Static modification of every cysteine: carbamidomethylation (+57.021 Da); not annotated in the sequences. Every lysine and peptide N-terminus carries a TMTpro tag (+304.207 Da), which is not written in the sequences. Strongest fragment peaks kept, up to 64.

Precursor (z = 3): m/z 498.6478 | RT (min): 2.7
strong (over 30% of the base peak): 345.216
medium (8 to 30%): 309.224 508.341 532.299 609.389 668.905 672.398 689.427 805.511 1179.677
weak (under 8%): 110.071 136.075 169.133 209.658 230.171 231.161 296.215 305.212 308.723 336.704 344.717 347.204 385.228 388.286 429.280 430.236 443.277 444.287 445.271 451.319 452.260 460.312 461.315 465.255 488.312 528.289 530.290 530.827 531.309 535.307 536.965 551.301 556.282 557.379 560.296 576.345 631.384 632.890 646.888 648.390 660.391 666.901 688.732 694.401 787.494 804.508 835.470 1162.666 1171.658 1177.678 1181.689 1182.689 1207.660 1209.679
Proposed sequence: RLDPVTGK - 0.98
Modifications: only the fixed ones
Calculated monoisotopic mass: 1492.9223 Da
Error: -0.5 ppm
Explained intensity: 56%
Cleavages seen: 5 of 7
From protein: Regucalcin (RGN, Q15493)
Residues: 226-233
Species: Homo sapiens
Precursor neutral mass: 1492.922 Da
Termini: one end was not made by the enzyme
Ion assignments:
* 345.216 = b3++
* 805.511 = y5
* 609.389 = y3
* 508.341 = y2
* 689.427 = b3
* 672.398 = b3-NH3
* 451.319 = y1
* 461.315 = b1
* 305.212 = intact tag
* 231.161 = b1++
* 787.494 = y5-H2O
* 452.260 = y6-NH3++
* 443.277 = b5++
* 336.704 = b3-NH3++
* 385.228 = b4-NH3++

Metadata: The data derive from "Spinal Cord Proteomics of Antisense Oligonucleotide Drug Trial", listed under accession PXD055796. Biological source: Homo sapiens. Protein cleavage by trypsin. The peptide ions were fragmented by HCD; the mass spectrometer was Orbitrap Astral.